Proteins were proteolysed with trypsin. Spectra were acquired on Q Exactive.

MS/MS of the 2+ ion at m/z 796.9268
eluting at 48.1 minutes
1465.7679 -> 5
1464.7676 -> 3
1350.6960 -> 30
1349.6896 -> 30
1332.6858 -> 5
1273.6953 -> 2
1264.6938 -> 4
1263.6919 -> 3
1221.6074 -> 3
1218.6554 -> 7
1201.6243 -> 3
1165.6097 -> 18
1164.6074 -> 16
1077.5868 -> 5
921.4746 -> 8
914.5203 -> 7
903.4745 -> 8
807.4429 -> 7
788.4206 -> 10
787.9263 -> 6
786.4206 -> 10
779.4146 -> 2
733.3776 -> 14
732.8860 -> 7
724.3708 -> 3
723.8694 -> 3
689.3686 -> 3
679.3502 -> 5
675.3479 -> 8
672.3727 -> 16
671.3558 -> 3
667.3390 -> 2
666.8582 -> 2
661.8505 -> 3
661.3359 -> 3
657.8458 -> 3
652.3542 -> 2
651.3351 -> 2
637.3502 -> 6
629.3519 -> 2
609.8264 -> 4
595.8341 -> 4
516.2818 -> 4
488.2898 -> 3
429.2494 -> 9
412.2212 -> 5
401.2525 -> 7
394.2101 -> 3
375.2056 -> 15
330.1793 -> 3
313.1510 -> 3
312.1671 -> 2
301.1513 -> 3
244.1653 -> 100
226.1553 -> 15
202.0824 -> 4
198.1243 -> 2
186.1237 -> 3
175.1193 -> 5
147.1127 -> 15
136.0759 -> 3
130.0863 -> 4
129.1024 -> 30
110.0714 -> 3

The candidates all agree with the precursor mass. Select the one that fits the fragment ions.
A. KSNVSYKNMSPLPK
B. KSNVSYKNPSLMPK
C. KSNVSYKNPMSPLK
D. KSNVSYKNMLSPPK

Option B, KSNVSYKNPSLMPK. Matched b and y fragment ions: 20 for A, 24 for B, 18 for C and 21 for D.

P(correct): 0.99
Fragment ions: y1-H2O+ (129.1024), y1-NH3+ (130.0863), imm(Y) (136.0759), y1+ (147.1127), b2-H2O+ (198.1243), int SN (202.0824), y2-H2O+ (226.1553), y2+ (244.1653), int SNV (301.1513), b3-H2O+ (312.1671), b3-NH3+ (313.1510), b3+ (330.1793), y3+ (375.2056), a4+ (401.2525), b4-NH3+ (412.2212), b4+ (429.2494), y4+ (488.2898), b5+ (516.2818), b11++ (609.8264), b6-H2O+ (661.3359), y6+ (672.3727), b12++ (675.3479), b6+ (679.3502), y12++ (689.3686), b13++ (723.8694), y13-NH3++ (724.3708), y13++ (732.8860), y7+ (786.4206), precursor-H2O++ (787.9263), precursor-NH3++ (788.4206), b7+ (807.4429), b8-H2O+ (903.4745), y8+ (914.5203), b8+ (921.4746), y9+ (1077.5868), y10+ (1164.6074), y10+ iso1 (1165.6097), b11-NH3+ (1201.6243), b11+ (1218.6554), y11+ (1263.6919), y11+ iso1 (1264.6938), b12-NH3+ (1332.6858), b12+ (1349.6896), b12+ iso1 (1350.6960), y13+ (1464.7676), y13+ iso1 (1465.7679)